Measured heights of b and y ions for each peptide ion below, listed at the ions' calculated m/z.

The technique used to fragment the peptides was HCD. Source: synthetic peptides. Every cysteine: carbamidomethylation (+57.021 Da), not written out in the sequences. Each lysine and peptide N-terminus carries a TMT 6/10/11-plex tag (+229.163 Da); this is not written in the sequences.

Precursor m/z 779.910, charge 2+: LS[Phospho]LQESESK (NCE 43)
343.254=1.000 b1
376.276=0.630 y1
463.308=0.650 y2
510.253=0.020 b2
592.350=0.140 y3
679.382=0.290 y4
808.425=0.140 y5
936.484=0.070 y6
1049.568=0.050 y7

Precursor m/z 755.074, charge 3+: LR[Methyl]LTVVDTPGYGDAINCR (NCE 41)
175.119=0.220 y1
257.189=0.040 b2(2+)
335.150=0.080 y2
343.254=0.090 b1
364.255=0.130 b4(2+)
413.789=0.120 b5(2+)
449.193=0.120 y3
463.323=0.110 b6(2+)
513.371=0.020 b2
520.837=1.000 b7(2+)
561.753=0.030 y10(2+)
562.277=0.090 y4
571.361=0.110 b8(2+)
619.887=0.020 b9(2+)
633.314=0.680 y5
648.398=0.080 b10(2+)
727.503=0.040 b4
748.341=0.100 y6
805.362=0.300 y7
815.954=0.020 b13(2+)
826.571=0.070 b5
925.640=0.050 b6
968.425=0.120 y8
1025.447=0.310 y9
1040.667=0.370 b7
1122.500=0.230 y10
1141.714=0.030 b8
1223.547=0.050 y11
1295.788=0.020 b10
1338.574=0.020 y12

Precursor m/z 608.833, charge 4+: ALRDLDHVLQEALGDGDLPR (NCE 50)
175.119=0.110 y1
272.172=0.090 y2
285.700=0.010 b3(2+)
301.207=0.020 b1
343.213=0.090 b4(2+)
350.868=0.020 b7(3+)
385.256=0.190 y3
399.755=0.020 b5(2+)
414.291=0.020 b2
457.269=1.000 b6(2+)
500.283=0.010 y4
525.798=0.430 b7(2+)
557.304=0.120 y5
575.333=0.100 b8(2+)
631.875=0.030 b9(2+)
672.331=0.020 y6
685.419=0.020 b4
695.904=0.010 b10(2+)
729.353=0.080 y7
842.437=0.020 y8
913.530=0.090 b6
1050.589=0.040 b7

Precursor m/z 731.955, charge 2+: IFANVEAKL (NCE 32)
343.254=1.000 b1
490.323=0.500 b2
560.397=0.500 y3
561.360=0.250 b3
666.408=0.750 b8(2+)
675.403=1.000 b4
689.440=0.500 y4
902.551=0.250 y6
903.514=0.500 b6
973.588=0.250 y7
1120.656=0.750 y8

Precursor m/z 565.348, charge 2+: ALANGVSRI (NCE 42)
132.102=0.110 y1
288.203=0.070 y2
301.207=0.700 b1
375.235=0.070 y3
414.291=0.500 b2
485.328=0.520 b3
499.801=0.340 b8(2+)
531.325=0.360 y5
599.371=0.330 b4
645.368=0.100 y6
656.393=1.000 b5
716.405=0.400 y7
755.461=0.290 b6
829.489=0.230 y8
842.493=0.170 b7

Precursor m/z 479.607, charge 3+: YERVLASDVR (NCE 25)
175.119=0.010 y1
274.187=0.550 y2
339.692=0.010 b3(2+)
582.317=1.000 b8(2+)
631.851=0.010 b9(2+)

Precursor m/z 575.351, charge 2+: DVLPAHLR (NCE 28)
175.119=1.000 y1
288.203=0.070 y2
345.197=0.520 b1
425.262=0.050 y3
431.753=0.430 b6(2+)
444.266=0.280 b2
488.295=0.210 b7(2+)
557.350=0.510 b3
593.352=0.520 y5
706.436=0.200 y6
725.440=0.300 b5
805.504=0.330 y7
862.498=0.220 b6
975.582=0.240 b7

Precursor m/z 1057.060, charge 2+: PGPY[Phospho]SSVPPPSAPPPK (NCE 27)
376.276=0.050 y1
384.244=0.080 b2
473.328=0.070 y2
570.381=0.160 y3
667.434=1.000 y4
738.471=0.060 y5
898.391=0.050 b6
922.556=0.040 y7
997.459=0.730 b7
1019.609=0.060 y8
1094.512=0.050 b8
1116.661=0.690 y9
1215.730=0.020 y10
1375.650=0.030 b11
1446.687=0.190 b12

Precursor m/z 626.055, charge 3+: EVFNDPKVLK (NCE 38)
359.213=0.090 b1
376.276=0.050 y1
458.281=0.060 b2
473.347=0.010 y4(2+)
489.360=0.040 y2
521.873=1.000 y5(2+)
588.428=0.030 y3
605.350=0.020 b3
644.869=0.020 b7(2+)
694.403=0.010 b8(2+)
709.942=0.020 y8(2+)
719.393=0.030 b4
759.476=0.020 y9(2+)
834.419=0.360 b5

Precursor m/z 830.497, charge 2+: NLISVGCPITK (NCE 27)
344.213=0.360 b1
376.276=0.590 y1
457.297=0.750 b2
477.323=0.430 y2
570.381=1.000 b3
657.413=0.510 b4
687.460=0.840 y4
756.482=0.530 b5
813.503=0.220 b6
847.491=0.210 y5
904.512=0.900 y6
973.534=0.450 b7
1003.581=0.250 y7
1090.613=0.760 y8
1183.671=0.120 b9
1203.697=0.230 y9
1284.718=0.100 b10
1316.781=0.080 y10

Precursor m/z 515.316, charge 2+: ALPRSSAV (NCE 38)
118.086=0.150 y1
189.123=0.260 y2
276.155=0.030 y3
301.207=0.390 b1
334.226=0.510 b4(2+)
363.187=0.010 y4
377.742=0.110 b5(2+)
414.291=1.000 b2
421.258=0.140 b6(2+)
456.777=0.270 b7(2+)
519.289=0.020 y5
616.341=0.240 y6
729.425=0.150 y7

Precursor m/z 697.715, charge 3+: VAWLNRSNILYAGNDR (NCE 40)
175.119=1.000 y1
290.146=0.060 y2
329.239=0.310 b1
400.276=0.400 b2
404.189=0.030 y3
461.210=0.140 y4
485.295=0.060 b6(2+)
528.811=0.030 b7(2+)
532.247=0.260 y5
585.833=0.330 b8(2+)
586.355=0.540 b3
639.831=0.020 y11(2+)
642.375=0.240 b9(2+)
695.311=0.370 y6
696.853=0.030 y12(2+)
698.917=0.240 b10(2+)
699.439=0.360 b4
753.395=0.040 y13(2+)
780.448=0.100 b11(2+)
808.395=0.300 y7
813.482=0.100 b5
815.967=0.030 b12(2+)
844.478=0.040 b13(2+)
846.434=0.040 y14(2+)
881.953=0.110 y15(2+)
901.499=0.020 b14(2+)
921.479=0.080 y8
959.013=0.070 b15(2+)
1035.522=0.090 y9
1122.554=0.170 y10
1170.658=0.020 b8
1283.742=0.010 b9
1762.898=0.010 y15

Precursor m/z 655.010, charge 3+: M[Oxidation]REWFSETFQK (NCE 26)
252.671=0.080 y2(2+)
326.205=0.150 y3(2+)
331.678=0.240 b3(2+)
376.276=0.730 y1
376.729=0.090 y4(2+)
424.718=0.100 b4(2+)
484.766=0.050 y6(2+)
498.252=0.200 b5(2+)
504.334=1.000 y2
541.768=0.140 b6(2+)
606.289=0.830 b7(2+)
651.403=0.730 y3
656.813=0.670 b8(2+)
730.348=0.420 b9(2+)
752.450=0.660 y4
793.912=0.160 y10(2+)
794.377=0.370 b10(2+)
881.493=0.170 y5
968.525=0.190 y6
1115.593=0.060 y7
1211.572=0.040 b7
1301.673=0.090 y8
1312.619=0.060 b8

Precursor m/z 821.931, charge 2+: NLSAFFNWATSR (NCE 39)
175.119=0.430 y1
262.151=0.120 y2
344.213=1.000 b1
363.199=0.120 y3
434.236=0.140 y4
457.297=0.410 b2
544.329=0.380 b3
615.366=0.470 b4
620.315=0.100 y5
762.435=0.590 b5
909.503=0.270 b6
1023.546=0.580 b7
1028.495=0.160 y8
1099.532=0.220 y9
1186.564=0.400 y10
1209.625=0.080 b8
1280.662=0.070 b9
1299.648=0.230 y11